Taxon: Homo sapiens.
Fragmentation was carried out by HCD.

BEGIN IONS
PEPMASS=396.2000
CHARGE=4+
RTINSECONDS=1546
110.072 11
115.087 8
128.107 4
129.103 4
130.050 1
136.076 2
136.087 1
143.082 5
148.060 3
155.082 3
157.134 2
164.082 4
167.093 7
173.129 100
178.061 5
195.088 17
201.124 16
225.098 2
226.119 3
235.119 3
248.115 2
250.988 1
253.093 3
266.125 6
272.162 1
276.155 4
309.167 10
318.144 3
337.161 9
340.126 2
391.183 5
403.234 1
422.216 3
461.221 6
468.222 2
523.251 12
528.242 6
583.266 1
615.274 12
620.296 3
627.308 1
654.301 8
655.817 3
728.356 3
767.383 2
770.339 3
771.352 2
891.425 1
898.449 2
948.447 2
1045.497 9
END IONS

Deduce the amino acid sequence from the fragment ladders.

The 4+ precursor ion, m/z 396.2000, has neutral mass 1580.771 Da.

y series, C-terminal residue first, counted from water plus a proton (19.018):
y1 148.060: +129.042 = E
y2 276.155: +128.095 = K
y3 391.183: +115.028 = D
y4 528.242: +137.059 = H
y5 615.274: +87.032 = S
y6 728.356: +113.082 = L/I
y7 891.425: +163.069 = Y
y8 948.447: +57.022 = G
y9 1045.497: +97.050 = P
What is left from the last y ion to MH+: 536.28 = a gap (residues unknown)

b series | from N-terminus | start H+ (1.007):
b2 201.124: +200.117 = a gap that may be L/I + S, or T + V (this step gives no order)
b3 272.162: +71.038 = A

Joining the ladders at b 272.162 and y 1045.497: 265.13 = a gap that may be H + Q (this step gives no order)

Sequence with mass gaps: [200.117 Da]A[265.13 Da]PGYLSHDKE. L is written for L/I.

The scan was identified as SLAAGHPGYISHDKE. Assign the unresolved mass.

Gap 200.117 -> SL (200.116)
Gap 265.13 -> AGH (265.117)
Its calculated mass is 1580.758 Da, and the precursor gives 1580.771.

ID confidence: 90%
Annotated peaks:
ion	m/z
H immonium	110.07
internal-AA-CO	115.09
y1-H2O+	130.05
Y immonium	136.08
internal-AA	143.08
y1+	148.06
internal-PG	155.08
internal-GH-CO	167.09
a2+	173.13
internal-GH	195.09
b2+	201.12
internal-SH	225.10
internal-HP	235.12
internal-HD	253.09
internal-AGH	266.13
b3+	272.16
y2+	276.16
internal-PGY	318.14
internal-AAGH	337.16
internal-SHD	340.13
y3+	391.18
y13+++	461.22
internal-SHDK	468.22
y9++	523.25
y4+	528.24
y10-NH3++	583.27
y5+	615.27
y11++	620.30
y12++	655.82
y6+	728.36
y7+	891.43
y8+	948.45
y9+	1045.50